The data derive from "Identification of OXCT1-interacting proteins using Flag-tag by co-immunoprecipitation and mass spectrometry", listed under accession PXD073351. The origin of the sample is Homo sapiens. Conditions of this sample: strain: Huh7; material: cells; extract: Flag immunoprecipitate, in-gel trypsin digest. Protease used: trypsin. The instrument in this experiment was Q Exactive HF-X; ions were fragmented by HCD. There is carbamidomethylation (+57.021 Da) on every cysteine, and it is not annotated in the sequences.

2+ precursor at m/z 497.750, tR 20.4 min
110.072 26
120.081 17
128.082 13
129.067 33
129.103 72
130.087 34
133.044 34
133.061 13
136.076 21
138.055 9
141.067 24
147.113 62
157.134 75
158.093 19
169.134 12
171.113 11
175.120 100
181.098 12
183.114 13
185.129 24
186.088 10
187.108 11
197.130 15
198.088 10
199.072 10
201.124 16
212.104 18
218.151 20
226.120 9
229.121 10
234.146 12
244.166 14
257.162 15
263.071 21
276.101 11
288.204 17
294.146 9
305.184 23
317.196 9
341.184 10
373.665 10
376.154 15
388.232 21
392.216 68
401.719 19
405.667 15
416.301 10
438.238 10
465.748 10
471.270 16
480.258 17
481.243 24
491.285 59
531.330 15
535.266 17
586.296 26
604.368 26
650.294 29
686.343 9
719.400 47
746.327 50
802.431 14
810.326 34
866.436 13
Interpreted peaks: 129.067 [b2]; 129.103 [y1-H2O]; 130.087 [y1-NH3]; 147.113 [y1]; 201.124 [y2-NH3]; 212.104 [b3-CH4SO]; 218.151 [y2]; 276.101 [b3]; 305.184 [y3]; 376.154 [internal M(ox)DL]; 392.216 [y4]; 465.748 [precursor-CH4SO^2]; 491.285 [y5]; 604.368 [y6]; 719.400 [y7]; 802.431 [y8-CH4SO]; 866.436 [y8]
Putative IDs:
- GAM(ox)DLVSSAK (secure, 99%)
Theoretical neutral mass: 993.4801 Da | Share of listed intensity explained: 37% | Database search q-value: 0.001 | Protein: Succinyl-CoA:3-ketoacid coenzyme A transferase 1, mitochondrial (OXCT1, P55809) | Protein positions: 425-434 | Neutral mass: 993.485 Da | Cleavage: one end was not made by the enzyme | Order taken from the database: G1-A2